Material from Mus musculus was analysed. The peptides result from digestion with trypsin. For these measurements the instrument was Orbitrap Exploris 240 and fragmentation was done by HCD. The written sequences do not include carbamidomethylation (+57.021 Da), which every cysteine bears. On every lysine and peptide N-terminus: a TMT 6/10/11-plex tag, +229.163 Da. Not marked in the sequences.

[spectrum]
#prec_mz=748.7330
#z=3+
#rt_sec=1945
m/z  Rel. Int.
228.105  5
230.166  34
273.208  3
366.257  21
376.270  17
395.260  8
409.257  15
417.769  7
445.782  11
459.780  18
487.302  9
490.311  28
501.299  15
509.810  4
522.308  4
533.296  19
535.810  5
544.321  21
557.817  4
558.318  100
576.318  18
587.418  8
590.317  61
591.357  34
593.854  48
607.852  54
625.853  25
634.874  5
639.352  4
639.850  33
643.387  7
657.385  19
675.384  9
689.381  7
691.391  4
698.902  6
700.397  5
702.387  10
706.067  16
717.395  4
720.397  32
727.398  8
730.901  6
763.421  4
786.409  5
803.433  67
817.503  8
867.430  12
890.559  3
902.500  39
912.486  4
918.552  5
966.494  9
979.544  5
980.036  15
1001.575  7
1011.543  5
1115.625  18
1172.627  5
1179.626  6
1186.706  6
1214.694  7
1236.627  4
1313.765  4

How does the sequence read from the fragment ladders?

Converting the precursor at m/z 748.7330 (3+) to neutral mass gives 2243.177 Da.

y fragments, read from the C-terminus, starting with one water and one proton (19.018):
y1 376.270: +357.252 = K(+229.16)
y2 490.311: +114.041 = N
y3 591.357: +101.046 = T
y4 720.397: +129.040 = E
y5 867.430: +147.033 = M(+15.99)
y6 966.494: +99.064 = V
The whole peptide (MH+) lies 1277.69 above the last y ion, matching a gap, not read here

We read the b series from the N-terminus, starting from a proton (1.007):
b1 587.418: +586.411 = K(+229.16) with the terminal +229.16
b3 817.503: +230.085 = a gap that fits E + T (order open)
b4 918.552: +101.049 = T
b6 1179.626: +261.074 = a gap that fits C(+57.02) + T, or M(+15.99) + N (order open)

Joining the ladders at b 1179.626 and y 966.494: 99.07 = V

The steps fix K[gap 230.085]T[gap 261.074]VVM(ox)ETNK, where a mass stands for residues that they leave open.

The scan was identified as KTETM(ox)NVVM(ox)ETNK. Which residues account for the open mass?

- TE: calculated 230.090, observed 230.085
- M(ox)N: calculated 261.078, observed 261.074
The peptide's calculated mass is 2243.211 Da.

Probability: 0.99
Matched peaks: 230.166 (whole tag), 376.270 (y1), 409.257 (b3++), 459.780 (b4++), 490.311 (y2), 533.296 (b5++), 587.418 (b1), 590.317 (b6++), 591.357 (y3), 639.850 (b7++), 689.381 (b8++), 702.387 (y4-H2O), 720.397 (y4), 727.398 (p-CH4SO+++), 803.433 (y5-CH4SO), 817.503 (b3), 867.430 (y5), 890.559 (a4), 902.500 (y6-CH4SO), 918.552 (b4), 966.494 (y6), 1115.625 (b6-CH4SO), 1179.626 (b6), 1214.694 (b7-CH4SO), 1313.765 (b8-CH4SO)